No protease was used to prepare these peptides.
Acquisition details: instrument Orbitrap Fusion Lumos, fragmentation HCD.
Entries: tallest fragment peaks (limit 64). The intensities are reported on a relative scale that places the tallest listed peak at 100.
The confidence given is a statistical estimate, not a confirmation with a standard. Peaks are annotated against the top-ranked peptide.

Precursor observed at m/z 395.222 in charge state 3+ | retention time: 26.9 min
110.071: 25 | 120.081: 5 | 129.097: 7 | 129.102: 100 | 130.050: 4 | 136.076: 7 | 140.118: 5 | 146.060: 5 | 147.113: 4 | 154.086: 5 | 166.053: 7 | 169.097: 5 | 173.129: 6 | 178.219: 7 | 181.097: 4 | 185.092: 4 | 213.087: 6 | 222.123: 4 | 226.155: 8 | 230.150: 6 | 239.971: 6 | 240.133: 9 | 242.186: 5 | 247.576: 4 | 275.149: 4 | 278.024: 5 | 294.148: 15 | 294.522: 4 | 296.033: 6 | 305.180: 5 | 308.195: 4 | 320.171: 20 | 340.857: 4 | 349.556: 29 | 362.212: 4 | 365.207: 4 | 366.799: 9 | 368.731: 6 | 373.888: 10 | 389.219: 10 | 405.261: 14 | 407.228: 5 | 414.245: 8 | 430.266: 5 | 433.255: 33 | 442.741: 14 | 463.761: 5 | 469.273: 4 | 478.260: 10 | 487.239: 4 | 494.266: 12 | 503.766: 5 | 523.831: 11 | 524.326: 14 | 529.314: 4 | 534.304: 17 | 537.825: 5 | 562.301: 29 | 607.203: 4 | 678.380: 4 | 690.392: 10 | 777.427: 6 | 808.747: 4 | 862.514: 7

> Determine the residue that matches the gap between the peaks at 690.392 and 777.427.
The match is serine (S): gap 87.035, residue mass 87.032.

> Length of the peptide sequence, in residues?
It has 9 residues.

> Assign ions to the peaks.
b3 (433.255), b4 (562.301), b2 (320.171), a4 (534.304), y2 (294.148), a3 (405.261), y4 (494.266), b6++ (389.219), precursor-CH4SO+++ (373.888), b5 (690.392), immonium Y (136.076), y1 (166.053), y2-CH4SO (230.150), b6 (777.427), y3 (407.228), y4-CH4SO (430.266)

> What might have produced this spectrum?
RYLEKSIKM[+15.9949]
Chance of being right: 0.99

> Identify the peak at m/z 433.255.
m/z 433.255 is b3: the first 3 residues (RYL), charge 1+.